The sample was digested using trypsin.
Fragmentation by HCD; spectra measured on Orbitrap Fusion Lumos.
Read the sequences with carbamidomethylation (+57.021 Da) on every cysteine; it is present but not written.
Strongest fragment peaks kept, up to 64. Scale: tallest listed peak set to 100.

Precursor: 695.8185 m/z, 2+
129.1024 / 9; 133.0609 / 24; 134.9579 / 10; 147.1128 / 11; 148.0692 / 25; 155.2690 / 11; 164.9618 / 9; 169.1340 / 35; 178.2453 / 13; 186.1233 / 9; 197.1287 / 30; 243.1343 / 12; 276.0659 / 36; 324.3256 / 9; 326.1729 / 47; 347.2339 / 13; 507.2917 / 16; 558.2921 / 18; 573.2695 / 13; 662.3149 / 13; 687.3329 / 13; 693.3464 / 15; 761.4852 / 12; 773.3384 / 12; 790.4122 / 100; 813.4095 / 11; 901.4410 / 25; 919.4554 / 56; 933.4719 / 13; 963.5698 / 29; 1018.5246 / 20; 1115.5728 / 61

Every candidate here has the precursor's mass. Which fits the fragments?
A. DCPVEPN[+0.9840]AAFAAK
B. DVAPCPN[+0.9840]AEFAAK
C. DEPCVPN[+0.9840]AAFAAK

Final answer: A, DCPVEPN[+0.9840]AAFAAK. Matching b and y ions: 8 for A, 1 for B and 4 for C.

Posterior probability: 95%
Peak assignments:
y1 147.1128
y5 507.2917
y8 790.4122
y9 919.4554
y10 1018.5246
y11 1115.5728
y11^2 558.2921
b2 276.0659
y1-H2O 129.1024
y9-H2O 901.4410
PV-CO internal 169.1340
PV internal 197.1287
PVE internal 326.1729
PN[+0.9840]AAFA internal 573.2695